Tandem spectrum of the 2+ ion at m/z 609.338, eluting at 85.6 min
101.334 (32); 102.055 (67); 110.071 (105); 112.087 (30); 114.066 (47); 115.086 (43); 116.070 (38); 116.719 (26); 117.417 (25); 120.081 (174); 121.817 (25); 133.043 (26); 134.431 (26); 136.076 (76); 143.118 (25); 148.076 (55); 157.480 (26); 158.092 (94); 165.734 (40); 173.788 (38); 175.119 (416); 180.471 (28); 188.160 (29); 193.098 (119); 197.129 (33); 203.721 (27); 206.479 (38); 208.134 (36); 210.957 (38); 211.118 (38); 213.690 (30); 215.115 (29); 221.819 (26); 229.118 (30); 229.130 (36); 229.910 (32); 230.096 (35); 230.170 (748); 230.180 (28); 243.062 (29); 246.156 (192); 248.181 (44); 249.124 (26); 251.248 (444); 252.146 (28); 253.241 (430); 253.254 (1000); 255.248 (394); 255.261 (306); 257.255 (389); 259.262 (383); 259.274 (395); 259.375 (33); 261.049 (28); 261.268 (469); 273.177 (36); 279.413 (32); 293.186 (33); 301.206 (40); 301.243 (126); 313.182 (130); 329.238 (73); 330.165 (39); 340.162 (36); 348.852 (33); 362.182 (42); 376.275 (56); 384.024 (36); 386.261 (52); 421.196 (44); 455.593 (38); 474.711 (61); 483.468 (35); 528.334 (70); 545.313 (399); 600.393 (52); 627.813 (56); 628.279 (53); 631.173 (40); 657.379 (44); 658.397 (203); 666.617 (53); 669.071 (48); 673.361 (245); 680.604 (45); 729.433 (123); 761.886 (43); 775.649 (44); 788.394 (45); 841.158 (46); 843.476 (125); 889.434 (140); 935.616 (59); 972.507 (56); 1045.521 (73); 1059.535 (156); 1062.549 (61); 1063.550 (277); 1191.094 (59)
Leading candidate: (tmt)-VTDLANEAR, almost certain
Mods: a TMT 6/10/11-plex tag on the N-terminus | Formula: C48[13C]4H89N14[15N]O18 | Calculated mass: 1216.6615 Da | Cleavages seen: 8 of 8 | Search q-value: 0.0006 | Species: Mytilus galloprovincialis | Precursor neutral mass: 1216.661 Da | Order not fixed by the main ion series: none
Ions assigned: 102.06 (immonium E) | 112.09 (immonium R-NH3) | 158.09 (y1-NH3) | 175.12 (y1) | 229.13 (y2-NH3) | 230.17 (cleaved tag) | 246.16 (y2) | 301.24 (a1) | 329.24 (b1) | 330.17 (int(TDL)) | 545.31 (b3) | 658.40 (b4) | 673.36 (y6) | 729.43 (b5) | 788.39 (y7) | 843.48 (b6) | 889.43 (y8)

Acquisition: The sample originates from Mytilus galloprovincialis. Sample details: material: oocytes; multiplexed conditions: seawater control, DMSO 1.5 M, ethylene glycol 1.5 M, each cryoprotectant with flash freezing or monitored slow freezing; fraction: 2. Proteolysis was carried out with trypsin. What were the spectra measured on? LTQ Orbitrap Elite.